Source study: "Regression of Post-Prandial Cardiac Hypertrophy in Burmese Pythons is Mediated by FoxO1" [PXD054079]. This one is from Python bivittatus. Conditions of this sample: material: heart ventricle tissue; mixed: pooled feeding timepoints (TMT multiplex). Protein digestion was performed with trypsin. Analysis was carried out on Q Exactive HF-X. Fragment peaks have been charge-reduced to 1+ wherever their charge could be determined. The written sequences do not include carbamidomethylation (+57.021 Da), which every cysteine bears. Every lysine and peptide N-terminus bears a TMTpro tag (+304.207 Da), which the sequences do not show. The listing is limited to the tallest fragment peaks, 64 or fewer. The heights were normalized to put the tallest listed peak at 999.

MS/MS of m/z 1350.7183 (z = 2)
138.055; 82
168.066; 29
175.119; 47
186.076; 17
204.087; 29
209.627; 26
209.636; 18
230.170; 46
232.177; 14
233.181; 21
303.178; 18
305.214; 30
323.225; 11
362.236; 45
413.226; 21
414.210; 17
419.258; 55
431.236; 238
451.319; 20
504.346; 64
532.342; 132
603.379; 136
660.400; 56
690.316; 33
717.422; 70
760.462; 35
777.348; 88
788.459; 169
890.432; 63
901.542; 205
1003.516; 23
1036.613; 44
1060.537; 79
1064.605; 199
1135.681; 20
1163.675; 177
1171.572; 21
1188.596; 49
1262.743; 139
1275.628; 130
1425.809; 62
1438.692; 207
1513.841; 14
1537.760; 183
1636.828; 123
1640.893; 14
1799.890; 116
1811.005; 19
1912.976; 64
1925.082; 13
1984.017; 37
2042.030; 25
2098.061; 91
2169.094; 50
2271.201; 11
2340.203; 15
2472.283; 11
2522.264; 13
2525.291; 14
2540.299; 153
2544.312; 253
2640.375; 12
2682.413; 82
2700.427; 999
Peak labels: [(2700.427, "parent"), (431.236, "y4"), (1438.692, "y14"), (901.542, "b8"), (1064.605, "b9"), (1537.760, "y15"), (1163.675, "b10"), (788.459, "b7"), (1262.743, "b11"), (603.379, "b4"), (532.342, "b3"), (1275.628, "y13"), (1636.828, "y16"), (1799.890, "y17"), (2098.061, "y21"), (777.348, "y8"), (1060.537, "y11"), (717.422, "b6"), (504.346, "a3"), (1912.976, "y18"), (890.432, "y9"), (1425.809, "b12"), (660.400, "b5"), (419.258, "b2"), (2169.094, "y22"), (1188.596, "y12"), (175.119, "y1"), (362.236, "b1"), (1036.613, "a9"), (1984.017, "y19"), (760.462, "a7"), (690.316, "y7"), (305.214, "intact tag"), (1003.516, "y10"), (1171.572, "y12-NH3"), (413.226, "y4-H2O"), (1135.681, "a10"), (1811.005, "b16"), (303.178, "y3"), (414.210, "y4-NH3"), (1640.893, "b14")]
Best hit: GGLAGGALYVVYSQGLLSGSDQGAR
How sure: near certain
Mods: only the fixed ones
Molecular formula: C112[13C]7H191N31[15N]2O38
Calculated monoisotopic mass: 2699.4203 Da
Precursor error: +0.6 ppm
Intensity explained: 82%
Backbone bonds with an ion: 21 of 24
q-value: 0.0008
Species: Python bivittatus
Observed mass: 2699.422 Da
Residues the ladder does not order: G19-D21, G23-A24